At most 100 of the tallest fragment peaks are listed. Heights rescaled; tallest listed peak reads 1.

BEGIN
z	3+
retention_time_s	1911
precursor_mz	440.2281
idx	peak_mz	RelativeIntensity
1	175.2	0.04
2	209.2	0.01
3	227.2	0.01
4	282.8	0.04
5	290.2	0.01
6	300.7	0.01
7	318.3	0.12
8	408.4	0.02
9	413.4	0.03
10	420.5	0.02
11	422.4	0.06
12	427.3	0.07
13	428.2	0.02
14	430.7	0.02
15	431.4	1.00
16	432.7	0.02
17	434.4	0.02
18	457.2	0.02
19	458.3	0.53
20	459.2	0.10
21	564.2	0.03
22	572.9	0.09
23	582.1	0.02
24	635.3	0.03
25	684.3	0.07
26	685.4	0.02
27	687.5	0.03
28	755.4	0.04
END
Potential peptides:
  (tmt)-LDPEAHHDR (0.99)
Calculated monoisotopic mass: 1317.6629 Da; Intensity explained: 90%; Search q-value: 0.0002; Protein: Cleavage stimulation factor subunit 3 (PAPYR_179, A0ABQ8UV28); Neutral mass: 1317.662 Da; Order not fixed by the main ion series: L1-D2, P3-E4, H7-D8
Fragment assignments: y(1) at 175.2, y(4)++ at 282.8, y(5)++ at 318.3, y(7)-H2O++ at 422.4, y(3) at 427.3, y(3) iso1 at 428.2, y(7)++ at 431.4, b(2) at 458.3, b(2) iso1 at 459.2, y(4) at 564.2, b(8)++ at 572.9, y(5) at 635.3, b(4) at 684.3, b(4) iso1 at 685.4, b(5) at 755.4

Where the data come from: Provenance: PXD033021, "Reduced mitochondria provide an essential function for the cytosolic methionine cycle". The sample analysed here came from Paratrimastix pyriformis. Sample details: material: cells; tmt channels: differential centrifugation subcellular fractions (LOPIT). Proteolysis was carried out with trypsin. Mass spectrometer Orbitrap Fusion, fragmentation CID. Fragment m/z values are accurate only to about 0.5.